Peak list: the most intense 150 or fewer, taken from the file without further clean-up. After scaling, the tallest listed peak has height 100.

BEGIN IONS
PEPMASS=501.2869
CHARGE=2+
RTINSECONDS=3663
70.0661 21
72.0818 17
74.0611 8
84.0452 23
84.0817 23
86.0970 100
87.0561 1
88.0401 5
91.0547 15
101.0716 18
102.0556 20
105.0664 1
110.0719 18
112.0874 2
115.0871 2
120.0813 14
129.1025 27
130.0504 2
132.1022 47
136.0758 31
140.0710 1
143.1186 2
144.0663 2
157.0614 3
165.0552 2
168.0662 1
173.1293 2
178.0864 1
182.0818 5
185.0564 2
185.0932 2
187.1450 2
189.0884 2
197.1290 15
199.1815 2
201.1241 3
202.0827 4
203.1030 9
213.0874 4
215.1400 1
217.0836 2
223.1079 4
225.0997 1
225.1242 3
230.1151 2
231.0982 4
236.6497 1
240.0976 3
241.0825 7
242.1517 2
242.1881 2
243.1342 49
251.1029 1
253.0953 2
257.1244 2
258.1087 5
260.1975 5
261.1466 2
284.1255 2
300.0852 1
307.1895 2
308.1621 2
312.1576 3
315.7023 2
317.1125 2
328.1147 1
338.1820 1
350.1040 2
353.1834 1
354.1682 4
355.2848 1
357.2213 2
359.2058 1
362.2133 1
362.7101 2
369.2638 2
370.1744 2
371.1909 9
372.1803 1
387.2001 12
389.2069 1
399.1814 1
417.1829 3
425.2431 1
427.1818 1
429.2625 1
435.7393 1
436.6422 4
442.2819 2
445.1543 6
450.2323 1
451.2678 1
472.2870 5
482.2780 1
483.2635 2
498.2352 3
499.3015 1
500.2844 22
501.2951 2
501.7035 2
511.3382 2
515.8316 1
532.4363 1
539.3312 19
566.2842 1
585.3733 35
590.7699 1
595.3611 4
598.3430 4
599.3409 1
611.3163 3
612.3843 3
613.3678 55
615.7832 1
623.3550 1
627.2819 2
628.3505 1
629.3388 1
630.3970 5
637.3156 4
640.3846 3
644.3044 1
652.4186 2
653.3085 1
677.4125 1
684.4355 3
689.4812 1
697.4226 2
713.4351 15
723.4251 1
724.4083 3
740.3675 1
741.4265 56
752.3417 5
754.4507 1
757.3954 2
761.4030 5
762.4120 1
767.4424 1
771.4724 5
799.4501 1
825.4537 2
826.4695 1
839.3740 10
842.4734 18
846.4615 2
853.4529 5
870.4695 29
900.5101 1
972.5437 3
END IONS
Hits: {"TERLIQEL": "99%"}
Modified residues: none
Formula: C43H76N12O15
Error: +3.9 ppm
Explained intensity: 56%
Backbone bonds with an ion: 6 of 7
Protein: ATPase GET3 (GET3, O43681)
Location: 258-265
Organism: Homo sapiens
Measured neutral mass: 1000.559 Da
Order not fixed by the main ion series: none
Identified fragments:
86.0970 → imm. L/I
741.4265 → b6
613.3678 → b5
243.1342 → y2-18
132.1022 → y1
585.3733 → a5
870.4695 → b7
84.0452 → imm. E-18
102.0556 → imm. E
842.4734 → a7
101.0716 → imm. Q
713.4351 → a6
387.2001 → b3
371.1909 → y3-18
203.1030 → a2
74.0611 → a1
771.4724 → y6
258.1087 → QE internal
231.0982 → b2
598.3430 → y5-17
595.3611 → b5-18
213.0874 → b2-18
240.0976 → QE-18 internal
261.1466 → y2
112.0874 → imm. R-17
511.3382 → RLIQ internal
230.1151 → QE-28 internal
242.1517 → IQ internal
307.1895 → b5^2
370.1744 → b3-17
389.2069 → y3
754.4507 → y6-17
599.3409 → y5-17 M+1
482.2780 → b4-18
900.5101 → y7
372.1803 → y3-17
359.2058 → a3
435.7393 → b7^2
362.2133 → b6-18^2

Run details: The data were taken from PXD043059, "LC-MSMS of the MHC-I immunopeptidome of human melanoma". The specimen is from Homo sapiens. Recorded for this sample: extract: MHC class I immunoprecipitated peptides. Enzyme field: none; sample not digested. Spectra were acquired on orbitrap.